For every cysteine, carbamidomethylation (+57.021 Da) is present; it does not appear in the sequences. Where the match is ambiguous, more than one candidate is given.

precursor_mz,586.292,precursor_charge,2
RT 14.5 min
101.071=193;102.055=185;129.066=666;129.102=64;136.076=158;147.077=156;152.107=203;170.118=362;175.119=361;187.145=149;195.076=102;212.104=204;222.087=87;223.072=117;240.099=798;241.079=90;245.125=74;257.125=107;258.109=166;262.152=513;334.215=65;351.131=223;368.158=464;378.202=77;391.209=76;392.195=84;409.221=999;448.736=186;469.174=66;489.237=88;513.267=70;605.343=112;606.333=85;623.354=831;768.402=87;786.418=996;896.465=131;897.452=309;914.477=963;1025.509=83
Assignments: 175.12: y1; 262.15: y2; 409.22: y3; 623.35: y4; 786.42: y5; 914.48: y6; 258.11: b2; 245.13: y2-NH3; 391.21: y3-H2O; 392.20: y3-NH3; 605.34: y4-H2O; 768.40: y5-H2O; 896.47: y6-H2O; 897.45: y6-NH3; 448.74: y6-H2O++; 1025.51: y7-NH3; 240.10: b2-H2O; 368.16: b3-H2O; 102.06: a1; 257.13: internal QQ; 378.20: internal YK[hydroxyisobutyryl]; 101.07: Q immonium; 136.08: Y immonium
Top hit: EQQYK[hydroxyisobutyryl]FSR
Probability correct: 90%
Calculated mass: 1170.5669 Da
Backbone bonds with an ion: 6 of 7
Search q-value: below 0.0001
Protein: Receptor-type tyrosine-protein phosphatase zeta (Ptprz1, B9EKR1)
Residues: 287-294
Taxon: Mus musculus
Neutral mass: 1170.569 Da
Order not shown by the fragments: E1-Q2

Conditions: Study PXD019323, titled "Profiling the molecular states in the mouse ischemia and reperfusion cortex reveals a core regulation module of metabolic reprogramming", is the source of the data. The sample was taken from Mus musculus. The proteins had been digested by trypsin. Run on Q Exactive Plus, fragmented with HCD.